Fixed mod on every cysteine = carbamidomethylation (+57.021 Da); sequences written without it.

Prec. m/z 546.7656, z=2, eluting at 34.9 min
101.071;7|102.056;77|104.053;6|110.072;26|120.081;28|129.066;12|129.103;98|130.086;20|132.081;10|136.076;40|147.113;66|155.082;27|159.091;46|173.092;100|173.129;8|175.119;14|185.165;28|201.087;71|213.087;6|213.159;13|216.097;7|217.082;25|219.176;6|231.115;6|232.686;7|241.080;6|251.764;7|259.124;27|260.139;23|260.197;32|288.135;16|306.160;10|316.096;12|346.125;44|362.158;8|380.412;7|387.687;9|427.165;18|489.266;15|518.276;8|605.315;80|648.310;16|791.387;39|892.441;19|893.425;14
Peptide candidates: {"AETWSEELK": "99%"}
Mods: none
Error: +2.9 ppm
Explained intensity: 66%
From protein: Oleoyl-ACP hydrolase (TPE_1742, S6A491)
Location: 75-83
Order not fixed by the main ion series: A1-E2, S5-E7
Fragment assignments:
m/z 173.092: a2
m/z 129.103: y1-H2O
m/z 605.315: y5
m/z 102.056: Imm-E
m/z 201.087: b2
m/z 147.113: y1
m/z 159.091: Imm-W
m/z 346.125: internal SEE
m/z 791.387: y6
m/z 260.197: y2
m/z 217.082: internal SE
m/z 260.139: internal TW-CO
m/z 130.086: y1-NH3
m/z 892.441: y7
m/z 288.135: internal TW
m/z 387.687: y6-NH3 2+

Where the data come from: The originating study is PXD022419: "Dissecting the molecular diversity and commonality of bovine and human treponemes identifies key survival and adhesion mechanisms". Sample conditions: organism: Treponema pedis; material: cell pellet. The protein sample was treated with trypsin for digestion. Measurements were performed with Q Exactive as the instrument.